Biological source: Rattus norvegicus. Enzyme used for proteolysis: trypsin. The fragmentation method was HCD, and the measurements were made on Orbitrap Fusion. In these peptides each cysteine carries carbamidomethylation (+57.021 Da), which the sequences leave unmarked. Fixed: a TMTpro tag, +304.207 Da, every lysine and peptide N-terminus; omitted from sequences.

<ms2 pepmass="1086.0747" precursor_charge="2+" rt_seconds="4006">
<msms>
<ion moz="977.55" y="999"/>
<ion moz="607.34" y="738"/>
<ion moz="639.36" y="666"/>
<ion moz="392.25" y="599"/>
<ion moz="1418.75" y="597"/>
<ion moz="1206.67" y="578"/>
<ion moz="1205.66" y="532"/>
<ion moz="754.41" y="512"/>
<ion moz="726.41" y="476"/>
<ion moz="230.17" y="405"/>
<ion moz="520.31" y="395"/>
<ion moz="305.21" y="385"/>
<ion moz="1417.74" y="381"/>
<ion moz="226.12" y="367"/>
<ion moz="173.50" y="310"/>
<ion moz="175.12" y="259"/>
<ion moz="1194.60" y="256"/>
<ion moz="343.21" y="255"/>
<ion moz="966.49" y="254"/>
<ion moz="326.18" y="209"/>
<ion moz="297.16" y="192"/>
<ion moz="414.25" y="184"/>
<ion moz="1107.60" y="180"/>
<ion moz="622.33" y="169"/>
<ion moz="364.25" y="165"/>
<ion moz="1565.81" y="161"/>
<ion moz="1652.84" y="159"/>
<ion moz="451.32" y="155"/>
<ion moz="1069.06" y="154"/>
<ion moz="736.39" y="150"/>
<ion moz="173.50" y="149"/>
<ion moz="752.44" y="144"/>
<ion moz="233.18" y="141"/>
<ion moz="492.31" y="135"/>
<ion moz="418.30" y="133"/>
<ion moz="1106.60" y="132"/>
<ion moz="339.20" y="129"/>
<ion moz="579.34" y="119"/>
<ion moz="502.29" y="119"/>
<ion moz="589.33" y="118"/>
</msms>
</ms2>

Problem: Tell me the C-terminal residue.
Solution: R, arginine.

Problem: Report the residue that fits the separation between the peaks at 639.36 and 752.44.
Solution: Taking the difference yields 113.08, in agreement with leucine or isoleucine (L/I), residue mass 113.08.

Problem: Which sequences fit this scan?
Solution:
- SQSFPDVEPQLPQAPAR, probability 99%

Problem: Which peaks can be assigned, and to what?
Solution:
mz,ion
175.12,y1 +R
343.21,y3 +PA
414.25,y4 +A
639.36,y6 +PQ
752.44,y7 +L
977.55,y9 +PQ
1106.60,y10 +E
1205.66,y11 +V
1417.74,y13 +PD
392.25,b1 +S
520.31,b2 +Q
607.34,b3 +S
754.41,b4 +F
966.49,b6 +PD
1194.60,b8 +VE
326.18,y3-NH3
622.33,y6-NH3
502.29,b2-H2O
589.33,b3-H2O
736.39,b4-H2O
364.25,a1
492.31,a2
579.34,a3
726.41,a4
226.12,int(PQ)
297.16,int(PQA)
339.20,int(PQL)
305.21,intact tag
1107.60,y10 iso1
1206.67,y11 iso1
1418.75,y13 iso1